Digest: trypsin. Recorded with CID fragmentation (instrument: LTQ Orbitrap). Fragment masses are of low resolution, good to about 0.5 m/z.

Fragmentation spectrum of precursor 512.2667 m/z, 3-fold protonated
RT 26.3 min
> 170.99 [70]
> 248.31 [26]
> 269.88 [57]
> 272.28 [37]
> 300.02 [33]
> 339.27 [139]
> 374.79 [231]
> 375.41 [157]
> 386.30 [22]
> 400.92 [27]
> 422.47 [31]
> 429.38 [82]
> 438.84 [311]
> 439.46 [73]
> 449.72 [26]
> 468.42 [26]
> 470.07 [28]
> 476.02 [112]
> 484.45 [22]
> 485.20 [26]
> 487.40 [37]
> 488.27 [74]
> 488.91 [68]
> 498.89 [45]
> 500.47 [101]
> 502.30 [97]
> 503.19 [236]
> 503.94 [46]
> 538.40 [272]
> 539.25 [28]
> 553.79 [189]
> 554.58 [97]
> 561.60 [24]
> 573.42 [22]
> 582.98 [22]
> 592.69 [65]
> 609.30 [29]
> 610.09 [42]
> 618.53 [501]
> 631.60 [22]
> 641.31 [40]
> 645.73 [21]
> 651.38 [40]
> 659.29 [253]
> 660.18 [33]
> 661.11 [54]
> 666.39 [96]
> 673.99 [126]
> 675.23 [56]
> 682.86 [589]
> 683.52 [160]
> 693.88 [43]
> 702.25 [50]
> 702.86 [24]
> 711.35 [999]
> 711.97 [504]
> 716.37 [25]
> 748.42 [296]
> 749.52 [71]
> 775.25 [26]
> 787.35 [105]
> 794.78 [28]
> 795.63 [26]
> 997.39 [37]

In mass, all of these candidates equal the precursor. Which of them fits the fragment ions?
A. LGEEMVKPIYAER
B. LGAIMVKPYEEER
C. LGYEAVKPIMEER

A: LGEEMVKPIYAER. The b and y ions that match come to 19 for A, 5 for B and 5 for C.

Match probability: 90%
Marked peaks: 711.35 is y12++, 682.86 is y11++, 618.53 is y10++, 438.84 is y7++, 748.42 is y6+, 538.40 is y4+, 659.29 is b6+, 374.79 is y6++, 553.79 is y9++, 673.99 is y11-H2O++, 787.35 is b7+, 429.38 is b4+, 488.27 is y8++, 749.52 is y6+ M+1, 170.99 is b2+, 651.38 is y5+, 300.02 is b3+, 660.18 is b6+ M+1, 539.25 is y4+ M+1